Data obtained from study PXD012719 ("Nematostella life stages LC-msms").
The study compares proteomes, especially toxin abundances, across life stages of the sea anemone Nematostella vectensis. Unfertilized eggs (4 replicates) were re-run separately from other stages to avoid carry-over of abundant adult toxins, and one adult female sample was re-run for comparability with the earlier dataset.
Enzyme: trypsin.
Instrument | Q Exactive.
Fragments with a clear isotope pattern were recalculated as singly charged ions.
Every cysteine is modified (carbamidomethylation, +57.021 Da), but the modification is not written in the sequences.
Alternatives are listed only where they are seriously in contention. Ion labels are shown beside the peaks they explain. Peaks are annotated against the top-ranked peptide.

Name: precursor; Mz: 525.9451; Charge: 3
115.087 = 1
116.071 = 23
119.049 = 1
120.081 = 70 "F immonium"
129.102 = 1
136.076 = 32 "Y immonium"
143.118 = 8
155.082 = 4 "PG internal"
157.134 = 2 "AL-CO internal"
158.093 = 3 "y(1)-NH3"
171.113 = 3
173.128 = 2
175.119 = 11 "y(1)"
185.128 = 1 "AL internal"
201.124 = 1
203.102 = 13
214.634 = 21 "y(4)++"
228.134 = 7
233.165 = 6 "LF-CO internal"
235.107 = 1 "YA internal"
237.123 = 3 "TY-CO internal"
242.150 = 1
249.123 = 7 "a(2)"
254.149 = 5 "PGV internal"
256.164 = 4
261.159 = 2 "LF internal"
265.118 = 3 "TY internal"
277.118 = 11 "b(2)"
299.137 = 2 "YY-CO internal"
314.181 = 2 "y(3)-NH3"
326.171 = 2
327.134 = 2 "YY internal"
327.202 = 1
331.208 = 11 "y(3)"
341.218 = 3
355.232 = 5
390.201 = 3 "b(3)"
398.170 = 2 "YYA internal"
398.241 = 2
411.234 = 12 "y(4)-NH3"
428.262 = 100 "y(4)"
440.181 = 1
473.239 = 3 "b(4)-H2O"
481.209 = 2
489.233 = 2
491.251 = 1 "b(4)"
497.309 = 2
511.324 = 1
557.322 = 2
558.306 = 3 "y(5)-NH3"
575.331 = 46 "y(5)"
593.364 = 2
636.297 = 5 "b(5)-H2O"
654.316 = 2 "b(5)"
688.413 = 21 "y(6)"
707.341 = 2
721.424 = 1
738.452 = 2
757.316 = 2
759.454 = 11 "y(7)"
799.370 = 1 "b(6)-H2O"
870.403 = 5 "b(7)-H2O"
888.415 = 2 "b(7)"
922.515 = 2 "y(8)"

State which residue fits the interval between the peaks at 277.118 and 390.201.
A difference of 113.083 is observed; it matches leucine or isoleucine (L/I), residue mass 113.084.

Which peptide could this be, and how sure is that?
{"FELTYYALFPGVR": "99%"}

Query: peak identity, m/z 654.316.
m/z 654.316 is assigned as b(5), that is, the first 5 residues (FELTY), charge 1+.